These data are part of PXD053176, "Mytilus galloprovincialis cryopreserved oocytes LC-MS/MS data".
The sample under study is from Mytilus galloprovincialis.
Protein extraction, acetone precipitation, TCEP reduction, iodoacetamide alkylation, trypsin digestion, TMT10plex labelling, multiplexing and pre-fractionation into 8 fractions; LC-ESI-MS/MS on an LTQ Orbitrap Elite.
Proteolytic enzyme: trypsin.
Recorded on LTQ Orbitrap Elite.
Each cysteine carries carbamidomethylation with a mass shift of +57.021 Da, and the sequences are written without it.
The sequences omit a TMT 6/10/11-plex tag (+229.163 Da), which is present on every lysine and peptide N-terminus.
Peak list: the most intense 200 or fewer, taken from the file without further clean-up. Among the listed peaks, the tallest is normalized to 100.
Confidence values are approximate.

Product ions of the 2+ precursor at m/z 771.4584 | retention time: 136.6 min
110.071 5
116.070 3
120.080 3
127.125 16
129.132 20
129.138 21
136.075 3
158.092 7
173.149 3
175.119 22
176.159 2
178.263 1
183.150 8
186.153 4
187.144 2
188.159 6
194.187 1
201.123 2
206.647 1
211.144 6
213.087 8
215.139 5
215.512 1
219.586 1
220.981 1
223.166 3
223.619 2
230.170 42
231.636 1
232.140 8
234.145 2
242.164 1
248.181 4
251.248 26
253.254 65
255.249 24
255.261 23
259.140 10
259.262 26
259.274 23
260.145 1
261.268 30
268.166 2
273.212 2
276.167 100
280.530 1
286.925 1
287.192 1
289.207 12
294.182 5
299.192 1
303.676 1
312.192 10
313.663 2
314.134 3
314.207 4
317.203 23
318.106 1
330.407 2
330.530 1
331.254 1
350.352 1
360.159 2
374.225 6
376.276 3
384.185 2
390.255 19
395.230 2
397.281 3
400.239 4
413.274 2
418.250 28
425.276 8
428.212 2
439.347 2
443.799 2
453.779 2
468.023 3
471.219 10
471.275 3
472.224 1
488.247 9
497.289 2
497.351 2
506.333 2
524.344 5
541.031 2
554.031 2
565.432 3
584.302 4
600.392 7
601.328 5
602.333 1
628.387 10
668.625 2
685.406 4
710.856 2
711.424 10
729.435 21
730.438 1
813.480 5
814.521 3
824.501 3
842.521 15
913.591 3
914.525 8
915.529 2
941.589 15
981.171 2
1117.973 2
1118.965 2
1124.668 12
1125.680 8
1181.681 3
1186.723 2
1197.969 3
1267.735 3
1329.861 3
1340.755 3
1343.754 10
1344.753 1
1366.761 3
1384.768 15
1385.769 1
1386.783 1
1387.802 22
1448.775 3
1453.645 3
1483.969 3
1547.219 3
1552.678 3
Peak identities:
| m/z | ion |
|---|---|
| 175.119 | y1 |
| 276.167 | y2 |
| 488.247 | y4 |
| 601.328 | y5 |
| 813.480 | y7 |
| 914.525 | y8 |
| 1124.668 | y10 |
| 317.203 | b1 |
| 418.250 | b2 |
| 628.387 | b4 |
| 729.435 | b5 |
| 842.521 | b6 |
| 941.589 | b7 |
| 158.092 | y1-17 |
| 259.140 | y2-17 |
| 471.219 | y4-17 |
| 584.302 | y5-17 |
| 400.239 | b2-18 |
| 497.289 | b3-18 |
| 711.424 | b5-18 |
| 824.501 | b6-18 |
| 289.207 | a1 |
| 390.255 | a2 |
| 600.392 | a4 |
| 814.521 | a6 |
| 913.591 | a7 |
| 183.150 | int(PI-28) |
| 187.144 | int(IT-28) |
| 211.144 | int(PI) |
| 213.087 | int(PD) |
| 215.139 | int(IT) |
| 294.182 | int(TPI-18) |
| 312.192 | int(TPI) |
| 314.134 | int(PDT) |
| 314.207 | int(TLV) |
| 425.276 | int(PITL) |
| 524.344 | int(PITLV) |
| 230.170 | cleaved tag |
| 127.125 | reporter ion |
| 129.132 | reporter ion |
| 129.138 | reporter ion |
| 260.145 | y2-17 M+1 |
| 472.224 | y4-17 M+1 |
| 602.333 | y5 M+1 |
| 730.438 | b5 M+1 |
| 915.529 | y8 M+1 |
| 1125.680 | y10 M+1 |
What it could be:
#1 STPITLVLPDTR [very high, 99%]
Mass error: -0.3 ppm
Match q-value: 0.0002
Species: Mytilus galloprovincialis
Measured neutral mass: 1540.902 Da
Order taken from the database: P3-I4, P9-D10